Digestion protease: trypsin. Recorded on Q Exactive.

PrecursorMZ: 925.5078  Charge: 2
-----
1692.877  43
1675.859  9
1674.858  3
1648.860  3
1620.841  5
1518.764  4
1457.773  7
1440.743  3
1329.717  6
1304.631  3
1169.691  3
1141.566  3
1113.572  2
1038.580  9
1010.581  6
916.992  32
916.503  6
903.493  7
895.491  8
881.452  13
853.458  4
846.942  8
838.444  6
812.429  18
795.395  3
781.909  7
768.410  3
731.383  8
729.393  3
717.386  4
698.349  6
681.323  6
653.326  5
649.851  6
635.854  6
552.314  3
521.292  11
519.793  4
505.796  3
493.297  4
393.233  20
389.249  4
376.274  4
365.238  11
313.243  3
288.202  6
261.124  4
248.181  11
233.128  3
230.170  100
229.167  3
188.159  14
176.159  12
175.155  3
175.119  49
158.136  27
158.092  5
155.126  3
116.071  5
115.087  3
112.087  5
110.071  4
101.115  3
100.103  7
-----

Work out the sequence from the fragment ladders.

Precursor record: m/z 925.5078 | charge 2+ | neutral mass 1849.001 Da.

y series | from C-terminus | start H2O + H+ (19.018):
y1 175.119: +156.101 = R
y2 288.202: +113.083 = L/I
y3 389.249: +101.047 = T
y4 552.314: +163.065 = Y
y6 812.429: +260.115 = a gap that could be L/I + M(+15.99), or P + Y
y7 1169.691: +357.262 = K(+229.16)
y8 1329.717: +160.026 = C(+57.02)
y9 1457.773: +128.056 = Q
Spacing between the final y ion and MH+: 392.24 = Y with the terminal +229.16

b ladder, starting at 1.007 for a proton, read from the N-terminus:
b1 393.233: +392.226 = Y with the terminal +229.16
b2 521.292: +128.059 = Q
b3 681.323: +160.031 = C(+57.02)
b4 1038.580: +357.257 = K(+229.16)

Sequence with mass gaps: (+229.16)-YQC(+57.02)K(+229.16)[gap 260.115]YTLR. L is written for L/I.

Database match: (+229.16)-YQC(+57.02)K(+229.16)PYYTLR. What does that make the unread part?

PY weighs 260.116, for the gap of 260.115.
The peptide's calculated mass is 1848.996 Da.

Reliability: confident, 99%
Assignments:
- 230.170: whole tag
- 175.119: y1
- 916.992: precursor-17^2+
- 393.233: b1
- 812.429: y6
- 365.238: a1
- 521.292: b2
- 1038.580: b4
- 731.383: b7^2+
- 781.909: b8^2+
- 1457.773: y9
- 916.503: precursor-18^2+
- 649.851: b6^2+
- 838.444: b9^2+
- 698.349: y5-17
- 1329.717: y8
- 288.202: y2
- 681.323: b3
- 1010.581: a4
- 112.087: immonium R-17
- 158.092: y1-17
- 653.326: a3
- 389.249: y3
- 261.124: PY internal
- 493.297: a2
- 729.393: y9^2+
- 552.314: y4
- 1169.691: y7
- 233.128: PY-28 internal
- 1440.743: y9-17
- 795.395: y6-17